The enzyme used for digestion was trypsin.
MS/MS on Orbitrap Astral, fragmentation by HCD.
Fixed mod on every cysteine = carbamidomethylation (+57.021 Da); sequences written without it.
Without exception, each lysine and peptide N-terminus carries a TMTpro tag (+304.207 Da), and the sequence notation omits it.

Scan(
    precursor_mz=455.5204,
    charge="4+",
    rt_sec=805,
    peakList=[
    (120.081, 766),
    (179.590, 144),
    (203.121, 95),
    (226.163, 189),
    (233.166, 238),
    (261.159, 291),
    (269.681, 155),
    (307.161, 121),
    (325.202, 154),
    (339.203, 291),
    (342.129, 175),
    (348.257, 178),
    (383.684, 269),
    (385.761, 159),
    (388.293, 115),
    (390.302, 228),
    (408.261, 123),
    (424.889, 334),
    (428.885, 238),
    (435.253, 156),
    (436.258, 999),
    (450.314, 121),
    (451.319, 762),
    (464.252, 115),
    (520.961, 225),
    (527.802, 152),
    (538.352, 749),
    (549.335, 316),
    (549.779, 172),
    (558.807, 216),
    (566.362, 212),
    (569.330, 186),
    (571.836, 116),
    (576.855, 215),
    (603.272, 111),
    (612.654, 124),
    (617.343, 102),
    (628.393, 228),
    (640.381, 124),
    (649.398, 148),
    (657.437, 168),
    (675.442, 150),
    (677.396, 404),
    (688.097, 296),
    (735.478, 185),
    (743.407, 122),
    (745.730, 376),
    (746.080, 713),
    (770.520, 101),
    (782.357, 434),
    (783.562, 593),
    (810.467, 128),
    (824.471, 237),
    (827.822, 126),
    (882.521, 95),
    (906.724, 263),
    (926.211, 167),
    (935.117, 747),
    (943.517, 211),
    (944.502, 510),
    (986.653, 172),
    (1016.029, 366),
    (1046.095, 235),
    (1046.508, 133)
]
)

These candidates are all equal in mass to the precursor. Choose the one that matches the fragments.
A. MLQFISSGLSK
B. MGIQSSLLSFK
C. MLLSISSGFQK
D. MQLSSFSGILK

Choice A (MLQFISSGLSK). How many b and y ions match? 10 for A, 3 for B, 4 for C and 6 for D.

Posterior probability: 99%
Peak assignments: 120.08: F immonium; 226.16: y1++; 269.68: y2++; 408.26: a1; 436.26: b1; 451.32: y1; 538.35: y2; 549.34: b2; 571.84: y8++; 649.40: a3; 677.40: b3; 824.47: b4; 882.52: y6